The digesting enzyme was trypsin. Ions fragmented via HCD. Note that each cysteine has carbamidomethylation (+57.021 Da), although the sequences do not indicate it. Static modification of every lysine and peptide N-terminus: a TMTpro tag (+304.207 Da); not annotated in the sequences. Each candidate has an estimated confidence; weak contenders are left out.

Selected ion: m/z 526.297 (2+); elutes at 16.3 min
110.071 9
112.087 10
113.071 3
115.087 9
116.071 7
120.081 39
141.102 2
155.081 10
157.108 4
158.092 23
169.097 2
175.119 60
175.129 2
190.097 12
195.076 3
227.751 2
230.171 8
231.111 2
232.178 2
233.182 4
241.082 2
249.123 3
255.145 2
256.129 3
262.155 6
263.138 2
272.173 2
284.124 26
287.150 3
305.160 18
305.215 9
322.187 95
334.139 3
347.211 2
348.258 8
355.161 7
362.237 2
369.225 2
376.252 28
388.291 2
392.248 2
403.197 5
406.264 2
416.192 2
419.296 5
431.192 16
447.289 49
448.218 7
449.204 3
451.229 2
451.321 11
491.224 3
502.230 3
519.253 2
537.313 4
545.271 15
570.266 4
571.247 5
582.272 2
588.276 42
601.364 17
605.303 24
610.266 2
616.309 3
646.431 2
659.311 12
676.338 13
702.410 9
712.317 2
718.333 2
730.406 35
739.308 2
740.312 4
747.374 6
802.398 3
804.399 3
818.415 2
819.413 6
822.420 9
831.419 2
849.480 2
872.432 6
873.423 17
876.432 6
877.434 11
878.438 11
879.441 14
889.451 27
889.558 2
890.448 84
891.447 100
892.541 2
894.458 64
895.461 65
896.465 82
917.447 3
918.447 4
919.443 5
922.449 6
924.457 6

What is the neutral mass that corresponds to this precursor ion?
Neutral mass = 2 × (m/z − 1.00728) = 1050.579 Da.

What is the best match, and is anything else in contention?
1) AAPGEFR	95%

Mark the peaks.
Imm-R-NH3 at 112.087, Imm-F at 120.081, y1-H2O at 157.108, y1-NH3 at 158.092, y1 at 175.119, int PGE at 284.124, y2-NH3 at 305.160, tag ion at 305.215, y2 at 322.187, int GEF at 334.139, a1 at 348.258, int APGE at 355.161, b1 at 376.252, a2 at 419.296, int PGEF at 431.192, b2 at 447.289, y3 at 451.229, y4-NH3 at 491.224, y5-NH3 at 588.276, b4 at 601.364, y5 at 605.303, y6-NH3 at 659.311, y6 at 676.338, a5 at 702.410, b5 at 730.406